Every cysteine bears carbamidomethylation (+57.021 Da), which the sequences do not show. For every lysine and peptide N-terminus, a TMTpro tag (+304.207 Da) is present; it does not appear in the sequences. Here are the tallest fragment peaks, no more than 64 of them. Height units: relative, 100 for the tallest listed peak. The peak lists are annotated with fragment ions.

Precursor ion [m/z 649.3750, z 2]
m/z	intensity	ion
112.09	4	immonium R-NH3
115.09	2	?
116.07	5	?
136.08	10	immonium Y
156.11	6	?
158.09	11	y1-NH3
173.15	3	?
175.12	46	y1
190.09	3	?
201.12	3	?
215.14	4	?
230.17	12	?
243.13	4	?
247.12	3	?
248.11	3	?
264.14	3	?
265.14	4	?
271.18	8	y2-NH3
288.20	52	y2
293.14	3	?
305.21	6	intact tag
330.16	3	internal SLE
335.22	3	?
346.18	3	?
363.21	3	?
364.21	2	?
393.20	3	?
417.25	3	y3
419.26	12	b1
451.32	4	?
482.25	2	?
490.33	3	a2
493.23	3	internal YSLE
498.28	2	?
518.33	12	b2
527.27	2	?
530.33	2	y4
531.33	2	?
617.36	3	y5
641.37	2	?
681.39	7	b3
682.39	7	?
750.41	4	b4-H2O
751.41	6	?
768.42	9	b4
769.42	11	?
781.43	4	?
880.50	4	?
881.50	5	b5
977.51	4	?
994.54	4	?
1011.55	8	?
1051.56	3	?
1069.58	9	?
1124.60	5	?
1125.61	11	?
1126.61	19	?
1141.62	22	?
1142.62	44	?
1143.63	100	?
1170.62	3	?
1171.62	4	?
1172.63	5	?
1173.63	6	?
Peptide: NVYSLEIR
Probability correct: 0.99
Also possible: none
PTMs: only the fixed ones
Theoretical neutral mass: 1296.7362 Da
Error: -0.6 ppm
Protein's organism: Homo sapiens
Precursor neutral mass: 1296.735 Da
Residues whose order the peaks leave open: none

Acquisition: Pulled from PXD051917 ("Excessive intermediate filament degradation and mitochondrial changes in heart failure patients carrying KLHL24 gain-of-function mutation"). Sample source (organism): Homo sapiens. The enzyme used for digestion was trypsin. Spectra were acquired by HCD fragmentation; the instrument was Orbitrap Exploris 480.